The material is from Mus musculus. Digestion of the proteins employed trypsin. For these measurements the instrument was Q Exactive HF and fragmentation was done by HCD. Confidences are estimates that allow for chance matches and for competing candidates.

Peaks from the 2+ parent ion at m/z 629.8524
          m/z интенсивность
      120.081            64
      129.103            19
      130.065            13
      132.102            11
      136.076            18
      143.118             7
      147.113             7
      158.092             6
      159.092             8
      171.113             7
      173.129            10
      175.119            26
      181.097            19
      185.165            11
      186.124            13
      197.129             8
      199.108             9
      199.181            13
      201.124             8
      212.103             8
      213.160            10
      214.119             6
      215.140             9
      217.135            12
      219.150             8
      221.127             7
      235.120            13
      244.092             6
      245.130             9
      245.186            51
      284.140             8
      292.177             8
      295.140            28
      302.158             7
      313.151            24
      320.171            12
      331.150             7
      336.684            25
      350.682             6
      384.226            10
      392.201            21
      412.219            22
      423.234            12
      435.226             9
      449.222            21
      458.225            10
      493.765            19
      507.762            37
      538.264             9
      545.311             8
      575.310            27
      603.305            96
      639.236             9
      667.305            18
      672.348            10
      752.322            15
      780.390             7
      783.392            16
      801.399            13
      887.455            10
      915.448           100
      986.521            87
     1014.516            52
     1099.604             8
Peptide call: RYPWPTNVLL
Est. probability: 99%
Modified residues: none
Chemical formula: C61H91N15O14
Monoisotopic mass: 1257.6870 Da
Share of listed intensity explained: 65%
Bond coverage: 7 of 9
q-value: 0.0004
Protein: Mpv17-like protein (Mpv17l, Q99MS3)
Position in protein: 14-23
Taxon: Mus musculus
Cleavage: one end was not made by the enzyme
Assignments:
ion	m/z
y1	132.102
imm. Y	136.076
imm. W	159.092
internal-PT-CO	171.113
internal-PT-H2O	181.097
internal-VL-CO	185.165
internal-NV-CO	186.124
internal-PT	199.108
internal-VL	213.160
internal-NV	214.119
y2	245.186
internal-PW	284.140
a2	292.177
internal-PTN-H2O	295.140
b2-H2O	302.158
internal-PTN	313.151
b2	320.171
b5^2+	350.682
b6-H2O^2+	392.201
internal-PTNV	412.219
b7-H2O^2+	449.222
b7^2+	458.225
b8^2+	507.762
a4	575.310
b4	603.305
b6-H2O	783.392
b6	801.399
a7	887.455
b7	915.448
a8	986.521
b8	1014.516